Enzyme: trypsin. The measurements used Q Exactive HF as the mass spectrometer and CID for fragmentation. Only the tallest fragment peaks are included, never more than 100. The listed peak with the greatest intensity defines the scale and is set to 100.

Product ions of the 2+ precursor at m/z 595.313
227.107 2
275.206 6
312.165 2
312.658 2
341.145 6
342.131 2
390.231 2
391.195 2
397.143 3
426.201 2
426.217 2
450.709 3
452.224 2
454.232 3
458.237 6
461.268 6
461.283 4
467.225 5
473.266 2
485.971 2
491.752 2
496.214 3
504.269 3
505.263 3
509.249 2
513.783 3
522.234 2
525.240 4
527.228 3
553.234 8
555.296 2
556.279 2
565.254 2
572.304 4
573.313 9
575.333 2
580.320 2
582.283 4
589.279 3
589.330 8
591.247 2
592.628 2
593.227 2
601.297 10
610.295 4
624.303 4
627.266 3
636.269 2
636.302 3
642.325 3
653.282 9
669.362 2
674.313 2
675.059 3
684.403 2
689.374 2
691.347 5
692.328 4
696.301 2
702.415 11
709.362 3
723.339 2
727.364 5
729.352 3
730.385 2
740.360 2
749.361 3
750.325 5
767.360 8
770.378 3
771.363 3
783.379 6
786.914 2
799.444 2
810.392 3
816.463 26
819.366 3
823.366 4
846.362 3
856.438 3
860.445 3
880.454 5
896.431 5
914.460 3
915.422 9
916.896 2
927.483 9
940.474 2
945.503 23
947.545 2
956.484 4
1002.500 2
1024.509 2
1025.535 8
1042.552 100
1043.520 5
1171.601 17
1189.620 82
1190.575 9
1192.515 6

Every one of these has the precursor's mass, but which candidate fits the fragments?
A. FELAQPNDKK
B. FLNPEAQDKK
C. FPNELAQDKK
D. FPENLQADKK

Choice D (FPENLQADKK).

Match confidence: almost certain
What each peak is: y2 (275.206) | y3 (390.231) | y4 (461.268) | y5 (589.330) | y6 (702.415) | y7 (816.463) | y8 (945.503) | y9 (1042.552) | b5 (601.297) | b6 (729.352) | b8 (915.422) | b9 (1043.520) | y5-NH3 (572.304) | y6-H2O (684.403) | y7-NH3 (799.444) | y8-H2O (927.483) | y9-NH3 (1025.535) | b7-NH3 (783.379) | parent (1189.620) | internal PEN (341.145) | internal PENL (454.232)